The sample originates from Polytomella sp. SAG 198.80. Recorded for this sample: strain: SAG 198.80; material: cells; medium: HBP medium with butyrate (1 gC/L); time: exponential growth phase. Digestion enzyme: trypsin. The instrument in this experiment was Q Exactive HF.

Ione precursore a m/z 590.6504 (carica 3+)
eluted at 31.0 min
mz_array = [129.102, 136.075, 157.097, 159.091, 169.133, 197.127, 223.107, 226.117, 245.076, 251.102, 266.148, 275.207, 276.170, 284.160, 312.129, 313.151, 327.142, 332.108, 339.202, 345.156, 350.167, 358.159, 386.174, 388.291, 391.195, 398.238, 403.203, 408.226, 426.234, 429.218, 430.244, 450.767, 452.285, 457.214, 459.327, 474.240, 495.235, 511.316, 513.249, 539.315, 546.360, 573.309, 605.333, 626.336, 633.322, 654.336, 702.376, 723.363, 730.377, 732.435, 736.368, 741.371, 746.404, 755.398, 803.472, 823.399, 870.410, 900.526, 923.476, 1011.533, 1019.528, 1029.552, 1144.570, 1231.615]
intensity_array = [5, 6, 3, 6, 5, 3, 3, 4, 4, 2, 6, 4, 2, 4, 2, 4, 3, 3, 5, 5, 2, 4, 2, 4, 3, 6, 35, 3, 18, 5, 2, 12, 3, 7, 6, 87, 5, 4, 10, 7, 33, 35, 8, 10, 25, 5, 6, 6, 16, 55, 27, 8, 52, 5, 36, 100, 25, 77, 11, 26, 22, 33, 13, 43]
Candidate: SPQLISDEPAWSALKK [near certain, 99%]
Modified residues: none; Calculated monoisotopic mass: 1768.9359 Da; Backbone bonds with an ion: 11 of 15; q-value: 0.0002; Neutral mass: 1768.929 Da; Order not fixed by the main ion series: S1-Q3, S6-D7
Peak annotations:
y8 900.526
y6 732.435
y11 1231.615
y7 803.472
y9 1029.552
y5 546.360
b8 870.410
b4 426.234
y8^2 450.767
b7 741.371
b5 539.315
a4 398.238
b7-H2O 723.363
y4 459.327
Imm-W 159.091
y1-H2O 129.102
internal PQL 339.202
internal AWS 345.156
b3 313.151
y2 275.207
y3 388.291
internal SDE 332.108
internal PQLI 452.285
b4-H2O 408.226
internal AWS-H2O 327.142
a2 157.097